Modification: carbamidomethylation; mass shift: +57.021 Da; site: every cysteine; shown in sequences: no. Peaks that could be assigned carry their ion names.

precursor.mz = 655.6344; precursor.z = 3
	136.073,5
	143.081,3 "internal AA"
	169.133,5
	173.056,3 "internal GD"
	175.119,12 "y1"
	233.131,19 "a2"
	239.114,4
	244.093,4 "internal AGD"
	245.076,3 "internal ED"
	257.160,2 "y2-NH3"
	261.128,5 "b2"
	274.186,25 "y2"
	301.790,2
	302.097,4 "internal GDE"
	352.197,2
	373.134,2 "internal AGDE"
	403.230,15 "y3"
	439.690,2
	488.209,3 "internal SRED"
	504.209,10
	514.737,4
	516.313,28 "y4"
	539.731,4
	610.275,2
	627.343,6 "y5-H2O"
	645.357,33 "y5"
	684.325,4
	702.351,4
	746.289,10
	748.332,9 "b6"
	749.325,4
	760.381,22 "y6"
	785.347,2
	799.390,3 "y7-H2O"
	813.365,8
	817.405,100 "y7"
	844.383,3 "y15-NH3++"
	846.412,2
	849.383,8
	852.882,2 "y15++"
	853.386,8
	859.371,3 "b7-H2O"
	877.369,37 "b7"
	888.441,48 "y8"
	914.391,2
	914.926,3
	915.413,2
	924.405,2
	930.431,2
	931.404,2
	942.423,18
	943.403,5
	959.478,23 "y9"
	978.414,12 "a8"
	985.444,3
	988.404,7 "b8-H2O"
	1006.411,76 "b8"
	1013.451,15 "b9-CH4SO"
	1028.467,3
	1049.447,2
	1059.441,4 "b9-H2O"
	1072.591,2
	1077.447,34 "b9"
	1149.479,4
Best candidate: M[Oxidation]LSREDEEAAGDEIEVR - almost certain, 99%
Modifications: oxidation on M1; Monoisotopic mass: 1963.8793 Da; Mass error: +1.1 ppm; Share of listed intensity explained: 80%; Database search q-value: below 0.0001; Protein's organism: Sordaria macrospora; Measured neutral mass: 1963.881 Da

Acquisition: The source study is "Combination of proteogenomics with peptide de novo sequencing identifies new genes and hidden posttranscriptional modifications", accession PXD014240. This one is from Sordaria macrospora. Sample conditions: strain: R19027 (wild type); genotype: wild type; genome: PRJNA391581; material: mycelium; time: 7 days; medium: BMM liquid medium; method: trypsin digestion, pH 8. Cleaved with trypsin.